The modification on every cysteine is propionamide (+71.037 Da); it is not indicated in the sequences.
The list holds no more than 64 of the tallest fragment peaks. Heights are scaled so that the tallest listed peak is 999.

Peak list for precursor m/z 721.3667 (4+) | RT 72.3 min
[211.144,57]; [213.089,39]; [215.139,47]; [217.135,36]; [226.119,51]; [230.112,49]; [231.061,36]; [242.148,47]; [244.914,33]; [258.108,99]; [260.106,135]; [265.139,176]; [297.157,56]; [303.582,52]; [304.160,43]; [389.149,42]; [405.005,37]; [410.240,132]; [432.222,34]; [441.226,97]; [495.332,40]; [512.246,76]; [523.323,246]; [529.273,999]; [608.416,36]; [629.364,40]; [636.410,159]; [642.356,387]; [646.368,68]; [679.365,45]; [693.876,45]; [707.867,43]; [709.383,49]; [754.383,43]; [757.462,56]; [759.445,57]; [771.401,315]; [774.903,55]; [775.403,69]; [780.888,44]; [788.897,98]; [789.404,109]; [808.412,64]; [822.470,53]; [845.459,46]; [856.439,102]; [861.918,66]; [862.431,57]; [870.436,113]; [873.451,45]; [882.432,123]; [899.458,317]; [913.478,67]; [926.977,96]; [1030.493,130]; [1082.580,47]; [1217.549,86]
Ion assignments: b2 at 211.144; int(PQ) at 226.119; int(QE-CO) at 230.112; int(GAL) at 242.148; int(QE) at 258.108; int(MQ) at 260.106; y4^2+ at 265.139; int(PAGA) at 297.157; y2 at 304.160; int(MQE) at 389.149; b5 at 410.240; y3 at 432.222; y7-H2O^2+ at 441.226; a6 at 495.332; y4-NH3 at 512.246; b6 at 523.323; y4 at 529.273; a7 at 608.416; b7 at 636.410; y5 at 642.356; y6 at 771.401; b15^2+ at 788.897; b15^2+ 13C at 789.404; b9 at 822.470; b16-NH3^2+ at 861.918; b16^2+ at 870.436; y7-NH3 at 882.432; y7 at 899.458; b17^2+ at 926.977; y8 at 1030.493
Rank 1: LPAGALLGEENKGYYYLMQELPQER (confidence 99%)
PTMs: none; Chemical formula: C130H200N32O40S; Precursor error: +2.0 ppm; From protein: Long-chain specific acyl-CoA dehydrogenase, mitochondrial (ACADL, A0AAA9U0U6); Order not shown by the fragments: L1-P2, A3-A5, G8-E9, E10-Y15, E24-R25

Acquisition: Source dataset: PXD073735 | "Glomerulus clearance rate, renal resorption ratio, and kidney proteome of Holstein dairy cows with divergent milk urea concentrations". organism=Bos taurus. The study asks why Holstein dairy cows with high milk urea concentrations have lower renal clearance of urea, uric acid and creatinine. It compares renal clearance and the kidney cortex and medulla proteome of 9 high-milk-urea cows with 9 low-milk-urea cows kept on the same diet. Experimental condition: strain: German Holstein; material: kidney cortex and medulla; medium: total mixed ration, 15% crude protein. Proteins were cut into peptides with trypsin. The data come from Q Exactive HF.